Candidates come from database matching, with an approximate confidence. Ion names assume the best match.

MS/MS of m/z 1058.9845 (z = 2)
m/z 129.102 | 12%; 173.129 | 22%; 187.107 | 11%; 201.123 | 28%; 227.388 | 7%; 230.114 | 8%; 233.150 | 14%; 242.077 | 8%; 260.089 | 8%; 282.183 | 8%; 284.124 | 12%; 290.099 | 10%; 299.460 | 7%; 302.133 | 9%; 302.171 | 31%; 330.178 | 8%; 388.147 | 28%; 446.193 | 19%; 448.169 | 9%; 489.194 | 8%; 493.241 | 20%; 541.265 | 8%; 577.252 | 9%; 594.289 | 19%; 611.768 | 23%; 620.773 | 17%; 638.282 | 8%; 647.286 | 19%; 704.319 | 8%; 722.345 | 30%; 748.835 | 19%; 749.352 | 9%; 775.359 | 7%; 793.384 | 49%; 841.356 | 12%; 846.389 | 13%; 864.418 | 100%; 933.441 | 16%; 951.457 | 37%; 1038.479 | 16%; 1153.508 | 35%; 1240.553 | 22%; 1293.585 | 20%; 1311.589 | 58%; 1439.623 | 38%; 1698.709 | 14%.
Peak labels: y2 +LT 233.15, b4 330.18, b5 +Y 493.24, b6 +T 594.29, b7 +Q 722.35, b8 +A 793.38, b9 +A 864.42, b10 +S 951.46, b11 +S 1038.48, b12 +D 1153.51, b12^2 577.25, b13 +S 1240.55, b13^2 620.77, b14 +A 1311.59, b15 +Q 1439.62, b16^2 +G 748.84, b18 +SD 1698.71, y3-H2O 302.17, b8-H2O 775.36, b10-H2O 933.44, b13-H2O^2 611.77, b14-H2O 1293.59, b14-H2O^2 647.29, b18-NH3^2 841.36, internal SL-CO 173.13, internal VS 187.11, internal SL 201.12, internal TQ 230.11, internal GSD-H2O 242.08, internal GSD 260.09, internal SDV-H2O 284.12, internal SSD 290.10, internal SDV 302.13, internal QGSD 388.15
Assignment: KGGSYTQAASSDSAQGSDVSLT
Match probability: 0.99
PTMs: none; Molecular formula: C85H137N25O38; Calculated mass: 2115.9556 Da; Share of listed intensity explained: 87%; Cleavages seen: 15 of 21; Protein match: HLA class I histocompatibility antigen, A alpha chain (HLA-A, P04439); Location: 340-361; Species: Homo sapiens; Cleavage: one end was not made by the enzyme; Residues whose order the peaks leave open: K1-S4, S17-D18, V19-S20, L21-T22

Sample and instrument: The material is from Homo sapiens. Experimental condition: strain: ARPE-19; material: small extracellular vesicles. The proteins were cleaved with trypsin. Recorded on Q Exactive HF.